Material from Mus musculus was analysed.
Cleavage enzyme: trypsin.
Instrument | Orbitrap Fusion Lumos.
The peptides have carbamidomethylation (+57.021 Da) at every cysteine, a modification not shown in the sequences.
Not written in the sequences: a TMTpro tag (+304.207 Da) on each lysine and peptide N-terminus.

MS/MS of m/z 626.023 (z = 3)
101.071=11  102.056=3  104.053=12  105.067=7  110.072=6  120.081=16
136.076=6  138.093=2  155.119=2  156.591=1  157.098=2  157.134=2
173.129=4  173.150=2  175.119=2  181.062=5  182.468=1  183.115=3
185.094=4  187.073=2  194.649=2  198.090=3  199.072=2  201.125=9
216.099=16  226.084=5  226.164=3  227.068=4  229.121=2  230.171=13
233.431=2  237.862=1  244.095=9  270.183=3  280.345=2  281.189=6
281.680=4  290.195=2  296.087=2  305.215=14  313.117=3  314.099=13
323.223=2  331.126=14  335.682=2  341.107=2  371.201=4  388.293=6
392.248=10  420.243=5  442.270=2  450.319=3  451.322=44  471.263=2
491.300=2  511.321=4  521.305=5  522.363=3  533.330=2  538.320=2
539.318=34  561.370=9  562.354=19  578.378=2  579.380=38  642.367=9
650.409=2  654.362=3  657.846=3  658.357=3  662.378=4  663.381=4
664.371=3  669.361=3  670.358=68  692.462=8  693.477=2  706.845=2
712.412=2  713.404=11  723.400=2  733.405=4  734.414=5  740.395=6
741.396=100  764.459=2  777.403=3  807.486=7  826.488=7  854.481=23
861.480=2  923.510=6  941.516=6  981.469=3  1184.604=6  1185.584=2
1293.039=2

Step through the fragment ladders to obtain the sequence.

The precursor's neutral mass is 1875.047 Da, given m/z 626.023 and charge 3+.

y series (read from the C-terminus; start 19.018, water plus a proton):
y1 451.322: +432.304 = K(+304.21)
y2 579.380: +128.058 = Q
y3 692.462: +113.082 = L/I
y4 807.486: +115.024 = D
Last y -> MH+ (whole peptide): 1068.57 = an unassigned stretch

For the b series, read from the N-terminus and start from a proton (1.007):
b1 392.248: +391.241 = S with the terminal +304.21
b2 539.318: +147.070 = F
b3 670.358: +131.040 = M
b4 741.396: +71.038 = A
b5 854.481: +113.085 = L/I
b6 941.516: +87.035 = S
b8 1184.604: +243.088 = perhaps D + Q, or E + N, or G + W (order unknown)
(MH+ - H2O) less the final b ion: 673.44 = an unassigned stretch

Between the cleavages of b 941.516 and y 807.486, by the precursor mass: 128.06 = Q

Match = SFMALSQDIQK, mass (calc.) = 1875.042 Da. Caveat: nothing in these steps tells L from I.

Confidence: confident
Peak assignments: b4 (741.396), b3 (670.358), y1 (451.322), y2 (579.380), b2 (539.318), b5 (854.481), y2-17 (562.354), int SQ (216.099), imm F (120.081), int SQD (331.126), tag ion (305.215), imm M (104.053), imm Q (101.071), a4 (713.404), b1 (392.248), a3 (642.367), int LS (201.125), int QD (244.095), y2-18 (561.370), y3 (692.462), y4 (807.486), a5 (826.488), b6 (941.516), b8 (1184.604), b6-18 (923.510), b2-18 (521.305), y2-17^2 (281.680), int LS-28 (173.129), a2 (511.321), y1^2 (226.164), int LS-18 (183.115), int SQD-18 (313.117), int SQ-18 (198.090), y2^2 (290.195), int DI (229.121)